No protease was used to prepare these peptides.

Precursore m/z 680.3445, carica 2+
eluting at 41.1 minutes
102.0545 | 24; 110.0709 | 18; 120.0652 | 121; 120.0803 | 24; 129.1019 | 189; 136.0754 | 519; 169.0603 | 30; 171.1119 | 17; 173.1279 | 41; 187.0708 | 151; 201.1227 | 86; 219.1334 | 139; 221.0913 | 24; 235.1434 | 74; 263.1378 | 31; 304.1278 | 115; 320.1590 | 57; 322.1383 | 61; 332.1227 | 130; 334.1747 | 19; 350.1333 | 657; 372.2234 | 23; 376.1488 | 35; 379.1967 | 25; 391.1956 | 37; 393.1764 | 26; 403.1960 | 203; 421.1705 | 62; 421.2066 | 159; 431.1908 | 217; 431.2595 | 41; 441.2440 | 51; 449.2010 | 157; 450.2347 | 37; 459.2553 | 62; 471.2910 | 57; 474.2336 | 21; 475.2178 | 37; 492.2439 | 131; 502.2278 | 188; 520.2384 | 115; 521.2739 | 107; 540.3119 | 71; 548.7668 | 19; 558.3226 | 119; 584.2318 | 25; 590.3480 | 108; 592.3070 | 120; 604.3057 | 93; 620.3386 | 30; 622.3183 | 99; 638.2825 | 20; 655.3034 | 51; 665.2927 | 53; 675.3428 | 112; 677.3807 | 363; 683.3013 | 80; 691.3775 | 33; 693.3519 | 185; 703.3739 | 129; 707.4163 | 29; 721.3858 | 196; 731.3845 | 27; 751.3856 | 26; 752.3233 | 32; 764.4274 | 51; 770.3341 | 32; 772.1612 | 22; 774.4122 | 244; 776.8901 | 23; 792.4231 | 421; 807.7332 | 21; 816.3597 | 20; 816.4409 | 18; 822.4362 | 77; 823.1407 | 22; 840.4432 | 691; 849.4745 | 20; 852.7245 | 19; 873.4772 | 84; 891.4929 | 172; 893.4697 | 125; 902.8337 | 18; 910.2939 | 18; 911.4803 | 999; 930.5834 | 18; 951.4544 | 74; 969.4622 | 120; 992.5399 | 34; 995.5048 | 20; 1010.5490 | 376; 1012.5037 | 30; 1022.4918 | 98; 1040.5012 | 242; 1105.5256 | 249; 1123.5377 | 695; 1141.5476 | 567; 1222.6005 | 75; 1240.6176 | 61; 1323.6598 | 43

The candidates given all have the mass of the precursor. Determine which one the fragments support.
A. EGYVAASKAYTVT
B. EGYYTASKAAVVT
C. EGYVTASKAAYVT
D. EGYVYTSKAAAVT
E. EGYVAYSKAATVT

EGYVAYSKAATVT, candidate E. Looking at matched b and y ions, we get 12 for A, 7 for B, 9 for C, 9 for D and 17 for E.

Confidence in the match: very high
Assignments: {"120.07": "y1", "219.13": "y2", "590.35": "y6", "677.38": "y7", "840.44": "y8", "911.48": "y9", "1010.55": "y10", "187.07": "b2", "350.13": "b3", "449.20": "b4", "520.24": "b5", "683.30": "b6", "770.33": "b7", "969.46": "b9", "1040.50": "b10", "1141.55": "b11", "1240.62": "b12", "201.12": "y2-H2O", "822.44": "y8-H2O", "893.47": "y9-H2O", "992.54": "y10-H2O", "169.06": "b2-H2O", "332.12": "b3-H2O", "431.19": "b4-H2O", "502.23": "b5-H2O", "665.29": "b6-H2O", "752.32": "b7-H2O", "951.45": "b9-H2O", "1022.49": "b10-H2O", "1123.54": "b11-H2O", "1222.60": "b12-H2O", "102.05": "a1", "322.14": "a3", "421.21": "a4", "492.24": "a5", "655.30": "a6", "1012.50": "a10", "171.11": "internal VA", "221.09": "internal GY", "235.14": "internal YV-CO", "263.14": "internal YV", "320.16": "internal GYV", "334.17": "internal YVA", "372.22": "internal KAAT", "379.20": "internal YSK", "391.20": "internal GYVA", "450.23": "internal AYSK", "136.08": "imm. Y"}